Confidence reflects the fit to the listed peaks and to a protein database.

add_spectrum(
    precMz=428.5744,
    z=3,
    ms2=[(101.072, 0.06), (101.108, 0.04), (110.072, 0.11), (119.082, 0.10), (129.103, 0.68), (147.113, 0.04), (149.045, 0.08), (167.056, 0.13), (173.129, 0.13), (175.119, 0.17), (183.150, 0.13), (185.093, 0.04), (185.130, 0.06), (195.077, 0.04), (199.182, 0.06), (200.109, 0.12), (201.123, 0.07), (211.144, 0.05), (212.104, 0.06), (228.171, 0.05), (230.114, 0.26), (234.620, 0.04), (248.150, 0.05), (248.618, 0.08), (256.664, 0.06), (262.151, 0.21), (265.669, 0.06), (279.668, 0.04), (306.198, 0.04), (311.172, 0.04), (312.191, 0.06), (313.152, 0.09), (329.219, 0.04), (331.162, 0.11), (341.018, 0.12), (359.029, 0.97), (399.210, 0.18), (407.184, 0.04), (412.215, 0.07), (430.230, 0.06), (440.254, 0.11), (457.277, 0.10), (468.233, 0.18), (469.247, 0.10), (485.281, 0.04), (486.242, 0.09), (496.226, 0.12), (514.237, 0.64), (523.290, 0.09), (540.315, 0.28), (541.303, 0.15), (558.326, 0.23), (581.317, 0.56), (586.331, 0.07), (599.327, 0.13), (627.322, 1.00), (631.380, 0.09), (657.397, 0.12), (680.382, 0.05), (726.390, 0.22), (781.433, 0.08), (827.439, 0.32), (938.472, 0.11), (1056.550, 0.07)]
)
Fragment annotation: [(175.119, "y1 +R"), (262.151, "y2 +S"), (399.210, "y3 +H"), (200.109, "y3++"), (514.237, "y4 +S[Formyl]"), (627.322, "y5 +L"), (726.390, "y6 +V"), (827.439, "y7 +T"), (1056.550, "y9 +TQ"), (228.171, "b2 +KV"), (329.219, "b3 +T"), (457.277, "b4 +Q"), (558.326, "b5 +T"), (279.668, "b5++"), (657.397, "b6 +V"), (496.226, "y4-H2O"), (248.618, "y4-H2O++"), (938.472, "y8-NH3"), (469.247, "y8-H2O++"), (211.144, "b2-NH3"), (312.191, "b3-NH3"), (440.254, "b4-NH3"), (540.315, "b5-H2O"), (541.303, "b5-NH3"), (101.108, "a1"), (173.129, "int(VT-CO)"), (201.123, "int(VT)"), (212.104, "int(TQ-H2O)"), (230.114, "int(TQ)"), (313.152, "int(TQT-H2O)"), (331.162, "int(TQT)"), (430.230, "int(VTQT)"), (101.072, "Imm-Q"), (110.072, "Imm-H")]
Rank 1: KVTQTVLS[Formyl]HSR - 90%
Chemical formula: C54H94N18O18
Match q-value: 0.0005
From protein: Biotin carboxylase (SMACR_09567, A0A8S8ZG96)
Taxon: Sordaria macrospora

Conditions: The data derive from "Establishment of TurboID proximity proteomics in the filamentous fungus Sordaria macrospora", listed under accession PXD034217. Species of origin: Sordaria macrospora. Recorded for this sample: material: mycelium; medium: Sordaria Westergaard's medium with 50 nM biotin and 40 mg/L arginine; time: 4 days growth; treatment: biotin boost 10 µM, 30 min; extract: biotin affinity purification (Strep-Tactin). Enzyme: trypsin. These spectra were measured on Q Exactive HF. These are deconvoluted peaks, so an ion of higher charge, the precursor included, can appear at its 1+ m/z.